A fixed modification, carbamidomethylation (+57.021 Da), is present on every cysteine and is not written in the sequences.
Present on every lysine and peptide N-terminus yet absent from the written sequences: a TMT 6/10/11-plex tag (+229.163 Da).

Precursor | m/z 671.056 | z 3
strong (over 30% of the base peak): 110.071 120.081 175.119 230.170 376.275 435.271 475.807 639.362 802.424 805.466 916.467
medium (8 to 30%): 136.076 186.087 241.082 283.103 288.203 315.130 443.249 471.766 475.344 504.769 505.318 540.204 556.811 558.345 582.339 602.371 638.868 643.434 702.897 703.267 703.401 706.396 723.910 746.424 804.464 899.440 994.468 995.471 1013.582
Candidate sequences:
- LTNILDGGIPNTELRR	90%
Modifications: only the fixed ones
Chemical formula: C84[13C]4H152N25[15N]O27
Calculated mass: 2010.1425 Da
Cleavages seen: 5 of 15
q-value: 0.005
Protein: Peroxisomal acyl-coenzyme A oxidase 2 (Acox2, Q9QXD1)
Protein's organism: Mus musculus
Neutral mass: 2010.146 Da
Order not shown by the fragments: L1-N3, I4-D6, P10-R15
Interpreted peaks:
y1: 175.119
cleaved tag: 230.170
y7++: 443.249
y10++: 556.811
b3: 558.345
b8: 1013.582

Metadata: The specimen is from Mus musculus. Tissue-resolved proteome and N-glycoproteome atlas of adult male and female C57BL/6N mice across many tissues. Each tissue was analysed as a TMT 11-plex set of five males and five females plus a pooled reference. Conditions of this sample: strain: C57BL/6N; sex: male and female mixed in TMT set. enzyme=trypsin. MS/MS on Orbitrap Exploris 240, fragmentation by HCD.